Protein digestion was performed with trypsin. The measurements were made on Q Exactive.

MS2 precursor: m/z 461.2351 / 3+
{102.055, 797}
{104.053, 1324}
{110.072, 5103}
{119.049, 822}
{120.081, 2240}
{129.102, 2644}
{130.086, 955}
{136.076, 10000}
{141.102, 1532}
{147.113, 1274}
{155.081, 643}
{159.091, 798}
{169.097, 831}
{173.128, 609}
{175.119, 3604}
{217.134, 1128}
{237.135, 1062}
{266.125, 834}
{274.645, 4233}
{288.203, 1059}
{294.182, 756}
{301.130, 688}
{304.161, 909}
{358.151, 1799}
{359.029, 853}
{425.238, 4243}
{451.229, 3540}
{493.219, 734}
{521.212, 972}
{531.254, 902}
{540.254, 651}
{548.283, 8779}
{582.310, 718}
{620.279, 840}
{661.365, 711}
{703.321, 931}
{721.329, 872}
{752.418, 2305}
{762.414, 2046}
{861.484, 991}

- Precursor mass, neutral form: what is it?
  1380.683 Da, i.e. (m/z − 1.00728) × 3.

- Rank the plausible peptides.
  1. YGYHVTLPFER (confidence 98%)

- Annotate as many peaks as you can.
  175.119 → y1
304.161 → y2
451.229 → y3
548.283 → y4
274.645 → y4^2
661.365 → y5
762.414 → y6
861.484 → y7
521.212 → b4
620.279 → b5
721.329 → b6
531.254 → y4-NH3
703.321 → b6-H2O
493.219 → a4
237.135 → HV internal
301.130 → YH internal
358.151 → GYH internal
102.055 → imm. E
110.072 → imm. H
120.081 → imm. F
136.076 → imm. Y